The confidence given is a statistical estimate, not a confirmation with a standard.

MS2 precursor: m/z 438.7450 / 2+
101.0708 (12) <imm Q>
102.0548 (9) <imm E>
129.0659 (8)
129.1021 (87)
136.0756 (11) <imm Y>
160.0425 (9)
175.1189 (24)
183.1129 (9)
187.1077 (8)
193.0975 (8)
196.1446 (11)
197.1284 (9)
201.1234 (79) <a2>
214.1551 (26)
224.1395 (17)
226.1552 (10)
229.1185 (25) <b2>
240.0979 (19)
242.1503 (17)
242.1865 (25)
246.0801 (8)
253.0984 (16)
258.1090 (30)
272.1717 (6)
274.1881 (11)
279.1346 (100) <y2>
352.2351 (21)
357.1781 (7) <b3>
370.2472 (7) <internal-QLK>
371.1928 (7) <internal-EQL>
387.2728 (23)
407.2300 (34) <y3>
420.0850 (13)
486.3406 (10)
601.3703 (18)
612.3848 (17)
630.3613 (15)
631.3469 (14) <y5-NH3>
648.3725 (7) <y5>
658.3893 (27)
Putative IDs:
1) VEQLKPY (fairly high)
Chemical formula: C41H65N9O12
Calculated mass: 875.4753 Da
Precursor mass error: +0.2 ppm
Share of listed intensity explained: 38%
Bond coverage: 4 of 6
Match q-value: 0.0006
Taxon: Mus musculus
Observed mass: 875.475 Da
Termini: one end was not made by the enzyme

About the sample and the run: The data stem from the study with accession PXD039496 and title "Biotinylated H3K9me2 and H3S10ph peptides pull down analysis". In terms of species, the sample is from Mus musculus. The sample: strain: EGFP-SSC cell line; material: spermatogonial stem cell lysate; treatment: H3K9me2 peptide bait; time: 48 h differentiation co-culture; extract: biotin-streptavidin peptide pull-down, on-bead digest. The proteins had been digested by trypsin. Spectra from Orbitrap Fusion Lumos. Peaks come from MaxQuant's processed lists, in which most multiply charged fragments are given as 1+.